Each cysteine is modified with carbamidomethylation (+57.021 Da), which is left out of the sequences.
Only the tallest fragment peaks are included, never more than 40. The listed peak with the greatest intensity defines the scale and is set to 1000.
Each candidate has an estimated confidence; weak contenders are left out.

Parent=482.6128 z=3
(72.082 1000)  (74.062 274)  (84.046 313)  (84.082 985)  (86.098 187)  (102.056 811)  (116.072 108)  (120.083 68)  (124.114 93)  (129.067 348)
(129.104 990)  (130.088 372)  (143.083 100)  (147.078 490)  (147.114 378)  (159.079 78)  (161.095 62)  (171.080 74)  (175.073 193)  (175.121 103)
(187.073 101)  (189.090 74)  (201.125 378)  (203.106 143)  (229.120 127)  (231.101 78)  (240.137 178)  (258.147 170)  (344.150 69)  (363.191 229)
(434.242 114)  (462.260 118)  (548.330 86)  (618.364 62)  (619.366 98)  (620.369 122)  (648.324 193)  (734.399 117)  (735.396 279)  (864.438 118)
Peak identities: none
Proposed peptide: none found
Precursor neutral mass: 1444.817 Da

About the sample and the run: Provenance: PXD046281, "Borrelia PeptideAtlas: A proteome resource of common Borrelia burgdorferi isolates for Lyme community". This one is from Borreliella burgdorferi. Sample conditions: strain: B31; time: stationary phase; method: Q Exactive.